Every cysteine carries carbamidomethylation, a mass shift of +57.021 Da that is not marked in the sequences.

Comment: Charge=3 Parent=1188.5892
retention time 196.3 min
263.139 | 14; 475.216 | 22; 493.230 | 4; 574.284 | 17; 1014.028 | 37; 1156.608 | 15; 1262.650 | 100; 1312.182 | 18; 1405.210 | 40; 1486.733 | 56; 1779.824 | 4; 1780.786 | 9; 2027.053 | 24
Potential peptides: {"YVETVYGEVPDWVPLEENGVKFEAPVREGQK": 0.90}
Modified residues: none | Share of listed intensity explained: 96% | Bond coverage: 8 of 30 | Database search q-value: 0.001 | Order taken from the database: Y1-V2, E3-T4, G7-E8, P10-D11, W12-V13, P14-K31
Labelled peaks:
263.139: b2
475.216: b4-H2O
493.230: b4
574.284: b5-H2O
1014.028: y18++
1156.608: y20++
1262.650: y22++
1312.182: y23++
1405.210: y25++
1486.733: y26++
2027.053: y18

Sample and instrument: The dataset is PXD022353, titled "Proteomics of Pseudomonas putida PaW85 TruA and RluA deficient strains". Sampled organism(s): Pseudomonas putida KT2440. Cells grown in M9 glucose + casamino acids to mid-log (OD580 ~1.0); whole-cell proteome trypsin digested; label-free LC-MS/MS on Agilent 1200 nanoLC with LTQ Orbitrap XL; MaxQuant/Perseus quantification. The sample: strain: PaW85 (KT2440 isogenic); material: whole cells; genotype: wild type; medium: M9 glucose + casamino acids; time: mid-log phase. The proteins underwent trypsin digestion. Spectra were acquired on LTQ Orbitrap XL.